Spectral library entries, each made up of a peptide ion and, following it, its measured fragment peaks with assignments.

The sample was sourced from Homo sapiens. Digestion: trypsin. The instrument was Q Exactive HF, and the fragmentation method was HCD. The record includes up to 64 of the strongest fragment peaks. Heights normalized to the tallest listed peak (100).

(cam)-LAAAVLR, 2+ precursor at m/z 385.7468
101.071/6, 102.056/4, 104.071/4, 110.072/4, 115.087/4 = internal AA-CO, 116.071/4, 120.081/30, 122.081/4, 127.051/10, 129.066/5,
129.102/20, 130.087/4, 134.081/16, 136.076/6, 141.139/3, 143.082/3 = internal AA, 143.118/100 = a(1), 145.061/10, 147.113/5, 157.134/12,
158.092/8 = y(1)-NH3, 162.055/4, 169.134/8, 175.119/66 = y(1), 185.129/6, 197.128/9, 198.124/4, 201.124/4, 204.133/5, 213.123/15,
214.155/31 = a(2), 215.138/4, 219.861/5, 219.887/11, 229.130/5, 232.140/6, 233.165/7, 242.151/13 = b(2), 246.156/7, 258.115/5,
258.145/66, 268.164/3, 270.647/6, 271.178/6 = y(2)-NH3, 272.170/5, 286.142/7, 288.203/3 = y(2), 313.187/6 = b(3), 349.233/6, 359.240/18,
362.677/5, 370.246/3 = y(3)-NH3, 458.306/8 = y(4), 469.288/10, 470.273/11, 487.299/66, 510.233/9, 529.347/51 = y(5), 587.351/10, 590.296/3,
600.383/40 = y(6), 612.383/7, 657.296/5, 753.399/3
Estimated probability: 85%

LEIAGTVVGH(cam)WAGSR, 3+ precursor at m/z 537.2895
101.071/11, 102.055/19 = immonium E, 104.071/22, 110.071/11 = immonium H, 120.081/100, 122.081/8, 129.102/60, 130.086/9, 134.081/10, 136.076/20,
143.119/10, 147.113/17, 157.133/13, 167.055/18, 167.556/67, 169.097/8, 175.119/26 = y(1), 177.101/9, 185.128/11, 187.107/8,
197.128/22, 201.123/23, 207.112/9, 211.582/13, 212.104/13, 215.139/76 = a(2), 233.164/9, 233.595/9, 239.095/8, 243.134/74 = b(2),
251.068/14, 288.201/10, 299.061/89, 301.060/17, 302.151/14, 302.190/13, 311.170/9, 348.194/17, 360.031/9, 385.688/10 = y(6)++,
390.209/15 = y(4), 414.196/9 = y(7)++, 415.037/15, 416.037/24, 433.327/9, 446.204/19, 463.732/16 = y(8)++, 483.257/18, 487.250/8, 504.103/8,
513.766/11, 520.264/13, 521.789/19, 565.303/10, 576.286/13 = y(5), 592.297/34 = y(11)++, 613.370/10, 627.823/39 = y(12)++, 684.363/27 = y(13)++, 770.369/9 = y(6),
792.380/8, 798.443/23, 827.392/37 = y(7), 926.460/20 = y(8)
Estimated probability: 90%

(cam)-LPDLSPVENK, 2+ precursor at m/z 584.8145
101.071/4, 102.055/6 = immonium E, 110.072/4, 117.066/3, 120.081/23, 129.102/23 = y(1)-H2O, 130.087/8 = y(1)-NH3, 132.077/4, 133.061/3, 136.076/7,
139.086/4, 143.118/100 = a(1), 147.113/13 = y(1), 157.134/5, 167.093/6, 169.134/3 = internal PV-CO, 175.119/11, 177.103/5, 183.113/3 = internal LS-H2O, 195.149/3,
197.128/3 = internal PV, 198.088/3, 199.180/6, 201.123/3 = internal LS, 204.135/3, 205.097/3, 213.087/9 = internal PD, 217.658/21, 225.086/3, 226.118/4,
227.175/4, 243.109/7, 260.198/3, 261.155/7 = y(2), 268.164/3 = b(2), 294.180/3, 302.154/3, 326.171/6 = internal PDL, 334.138/5, 338.169/4,
372.186/3 = y(3)-H2O, 383.193/5 = b(3), 390.200/3 = y(3), 413.203/5 = internal PDLS, 446.701/3, 499.762/13 = y(9)++, 505.761/15, 519.286/3, 545.738/3, 546.280/5,
546.612/4, 559.731/7, 569.299/3 = y(5)-NH3, 602.280/4, 636.306/4, 648.325/3, 673.351/8 = y(6), 687.332/3, 716.349/3, 738.370/3,
786.427/7 = y(7), 812.462/3, 901.466/10 = y(8), 998.513/20 = y(9)
Estimated probability: 90%